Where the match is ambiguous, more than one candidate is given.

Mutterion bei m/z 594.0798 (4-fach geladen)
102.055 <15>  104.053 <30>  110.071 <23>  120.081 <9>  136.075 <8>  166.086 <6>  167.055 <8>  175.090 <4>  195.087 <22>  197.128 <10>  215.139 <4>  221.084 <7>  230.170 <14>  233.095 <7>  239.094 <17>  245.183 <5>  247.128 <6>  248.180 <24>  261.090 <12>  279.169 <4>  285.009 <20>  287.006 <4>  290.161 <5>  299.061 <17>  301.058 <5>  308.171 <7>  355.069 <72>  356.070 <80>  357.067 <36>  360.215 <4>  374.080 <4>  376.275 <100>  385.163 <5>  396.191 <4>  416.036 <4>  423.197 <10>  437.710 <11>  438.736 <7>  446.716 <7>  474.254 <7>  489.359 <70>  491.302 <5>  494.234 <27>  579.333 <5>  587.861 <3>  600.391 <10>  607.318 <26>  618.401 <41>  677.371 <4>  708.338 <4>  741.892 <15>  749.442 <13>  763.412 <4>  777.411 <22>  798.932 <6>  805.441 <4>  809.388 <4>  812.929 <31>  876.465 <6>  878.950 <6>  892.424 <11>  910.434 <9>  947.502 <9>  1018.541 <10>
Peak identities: 102.06 -> immonium E | 104.05 -> immonium M | 110.07 -> immonium H | 136.08 -> immonium Y | 230.17 -> tag ion | 245.18 -> y2++ | 376.28 -> y1 | 489.36 -> y2 | 600.39 -> y3-H2O | 618.40 -> y3 | 677.37 -> b11++ | 741.89 -> b12++ | 749.44 -> y4 | 777.41 -> b13++ | 812.93 -> b14++
Putative IDs:
1) (+229.16)-HGIDALPGSLYEAAMELK(+229.16) (prob. 0.90)
Formula: C101[13C]8H175N23[15N]2O31S | Matched intensity: 40% | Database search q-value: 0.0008 | Measured neutral mass: 2372.290 Da

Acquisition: The sample comes from Oceanidesulfovibrio marinus. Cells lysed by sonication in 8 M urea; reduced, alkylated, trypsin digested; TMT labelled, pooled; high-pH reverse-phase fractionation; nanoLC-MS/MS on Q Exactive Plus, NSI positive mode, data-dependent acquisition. The proteins were cleaved with trypsin. Spectra from Q Exactive Plus, fragmentation method HCD.